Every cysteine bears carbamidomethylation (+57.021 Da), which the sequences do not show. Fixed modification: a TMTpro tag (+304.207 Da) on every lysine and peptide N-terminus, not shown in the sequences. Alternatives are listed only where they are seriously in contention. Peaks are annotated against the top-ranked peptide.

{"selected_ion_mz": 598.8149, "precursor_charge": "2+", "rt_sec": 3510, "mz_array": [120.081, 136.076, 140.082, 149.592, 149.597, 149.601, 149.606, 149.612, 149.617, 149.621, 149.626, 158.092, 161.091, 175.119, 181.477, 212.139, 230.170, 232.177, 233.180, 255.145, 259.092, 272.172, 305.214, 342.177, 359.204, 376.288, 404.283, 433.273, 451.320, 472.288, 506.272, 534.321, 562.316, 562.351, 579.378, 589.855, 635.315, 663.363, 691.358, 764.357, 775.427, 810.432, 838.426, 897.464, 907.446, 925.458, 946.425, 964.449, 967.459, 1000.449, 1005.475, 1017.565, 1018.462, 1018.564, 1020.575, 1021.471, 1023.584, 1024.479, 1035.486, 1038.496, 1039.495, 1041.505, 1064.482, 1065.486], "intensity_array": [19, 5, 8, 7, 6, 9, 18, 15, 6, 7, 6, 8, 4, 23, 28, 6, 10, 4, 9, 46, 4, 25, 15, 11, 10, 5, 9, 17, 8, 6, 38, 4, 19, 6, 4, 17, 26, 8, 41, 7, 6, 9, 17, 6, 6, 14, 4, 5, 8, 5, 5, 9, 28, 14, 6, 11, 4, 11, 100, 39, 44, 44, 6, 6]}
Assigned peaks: 175.119: y1 +R; 272.172: y2 +P; 359.204: y3 +S; 506.272: y4 +F; 635.315: y5 +E; 764.357: y6 +E; 433.273: b1 +Q; 562.316: b2 +E; 691.358: b3 +E; 838.426: b4 +F; 925.458: b5 +S; 158.092: y1-NH3; 255.145: y2-NH3; 342.177: y3-NH3; 907.446: b5-H2O; 534.321: a2; 663.363: a3; 810.432: a4; 897.464: a5; 120.081: imm F; 305.214: intact tag
Possible peptides:
1) QEEFSPR (99%)
Modifications: only the fixed ones | Molecular formula: C46[13C]7H82N12[15N]2O17 | Intensity explained: 40% | Bonds covered: 6 of 6 | Neutral mass: 1195.615 Da | Order taken from the database: none

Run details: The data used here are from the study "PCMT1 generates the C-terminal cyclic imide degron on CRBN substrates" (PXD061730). Species in the dataset: Homo sapiens and Mus musculus. Sample details: run type: fraction series; material: hippocampus; tmt channels: wild type and Crbn knockout mice (4 each); fraction: 7. enzyme=trypsin. Spectra were acquired by HCD fragmentation; the instrument was Orbitrap Eclipse.